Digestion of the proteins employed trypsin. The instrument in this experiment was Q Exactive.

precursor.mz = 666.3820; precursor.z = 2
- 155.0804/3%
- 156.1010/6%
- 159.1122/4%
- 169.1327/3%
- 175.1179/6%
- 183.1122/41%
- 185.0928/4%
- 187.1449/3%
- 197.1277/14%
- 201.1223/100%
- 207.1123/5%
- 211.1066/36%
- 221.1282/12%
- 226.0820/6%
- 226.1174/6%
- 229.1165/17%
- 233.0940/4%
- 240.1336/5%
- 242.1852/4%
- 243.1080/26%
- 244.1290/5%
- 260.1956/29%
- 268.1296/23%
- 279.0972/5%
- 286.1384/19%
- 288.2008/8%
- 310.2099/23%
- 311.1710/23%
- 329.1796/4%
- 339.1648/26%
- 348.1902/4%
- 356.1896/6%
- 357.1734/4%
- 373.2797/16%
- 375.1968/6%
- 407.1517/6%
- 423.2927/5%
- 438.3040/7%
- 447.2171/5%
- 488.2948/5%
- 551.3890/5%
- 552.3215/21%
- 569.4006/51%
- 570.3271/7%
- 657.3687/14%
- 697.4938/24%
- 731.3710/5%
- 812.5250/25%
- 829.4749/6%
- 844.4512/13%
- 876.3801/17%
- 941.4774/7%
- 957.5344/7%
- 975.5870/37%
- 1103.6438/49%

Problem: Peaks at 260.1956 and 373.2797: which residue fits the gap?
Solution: Taking the difference yields 113.0841, in agreement with leucine or isoleucine (L/I), residue mass 113.0841.

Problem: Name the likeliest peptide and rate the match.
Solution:
- EVGAYDKPVLLK (prob. 0.99)

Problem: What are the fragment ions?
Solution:
- y2, 260.20
- y3, 373.28
- y5, 569.40
- y6, 697.49
- y7, 812.53
- y8, 975.59
- y8++, 488.29
- y10, 1103.64
- y10++, 552.32
- b2, 229.12
- b3, 286.14
- b4, 357.17
- y2-H2O, 242.19
- b2-H2O, 211.11
- b3-H2O, 268.13
- b4-H2O, 339.16
- b9-H2O, 941.48
- a2, 201.12
- a4, 329.18
- precursor-H2O++, 657.37
- internal-PV-CO, 169.13
- internal-PV, 197.13
- internal-DK, 244.13
- internal-YD, 279.10
- internal-PVL, 310.21
- internal-GAYD, 407.15
- internal-PVLL, 423.29
- internal-KPVL, 438.30

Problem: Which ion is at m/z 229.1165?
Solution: mz=229.1165; ion=b2; description=the first 2 residues (EV), charge 1+

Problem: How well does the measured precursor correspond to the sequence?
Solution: Calculated m/z: 666.3821; error: -0.2 ppm.

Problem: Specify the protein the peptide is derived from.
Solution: Phospho-2-dehydro-3-deoxyheptonate aldolase (aroF, A0A0K2G860, Nitrospira moscoviensis), residues 196 to 207 (shared; other genes: 1).